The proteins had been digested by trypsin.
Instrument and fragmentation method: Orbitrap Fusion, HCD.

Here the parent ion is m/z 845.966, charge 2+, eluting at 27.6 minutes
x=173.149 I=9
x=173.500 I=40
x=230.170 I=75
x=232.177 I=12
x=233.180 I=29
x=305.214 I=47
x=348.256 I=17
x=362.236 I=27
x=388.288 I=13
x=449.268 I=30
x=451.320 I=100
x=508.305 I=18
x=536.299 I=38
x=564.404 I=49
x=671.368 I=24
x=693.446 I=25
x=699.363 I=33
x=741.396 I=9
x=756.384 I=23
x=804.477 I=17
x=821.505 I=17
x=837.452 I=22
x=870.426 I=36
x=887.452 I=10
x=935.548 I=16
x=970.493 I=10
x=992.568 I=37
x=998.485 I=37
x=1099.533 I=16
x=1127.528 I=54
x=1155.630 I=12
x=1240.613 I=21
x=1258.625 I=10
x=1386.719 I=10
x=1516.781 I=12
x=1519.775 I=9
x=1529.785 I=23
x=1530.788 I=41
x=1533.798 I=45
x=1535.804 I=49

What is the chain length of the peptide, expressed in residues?
Peptide length = 10 residues.

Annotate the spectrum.
y_1 +K(+304.21) 451.320 | y_2 +L 564.404 | y_3 +E 693.446 | y_4 +Q 821.505 | y_5 +N 935.548 | y_6 +G 992.568 | y_7 +Y 1155.630 | b_1 +(+304.21)-G 362.236 | b_2 +S 449.268 | b_3 +S 536.299 | b_4 +Y 699.363 | b_5 +G 756.384 | b_6 +N 870.426 | b_7 +Q 998.485 | b_8 +E 1127.528 | b_9 +L 1240.613 | y_4-NH3 804.477 | a_3 508.305 | a_4 671.368 | a_7 970.493 | a_8 1099.533 | parent-NH3++ 837.452 | intact tag 305.214

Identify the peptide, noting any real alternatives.
(+304.21)-GSSYGNQELK(+304.21)
Match probability: 99%
Lower-ranked matches: none close

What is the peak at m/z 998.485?
The m/z 998.485 peak is b_7, meaning the first 7 residues (GSSYGNQ), charge 1+.

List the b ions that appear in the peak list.
b1, b2, b3, b4, b5, b6, b7, b8 and b9.

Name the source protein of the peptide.
1-acylglycerol-3-phosphate O-acyltransferase 3 (Predicted), isoform CRA_b (Agpat3, A6JK33), residues 364 to 373.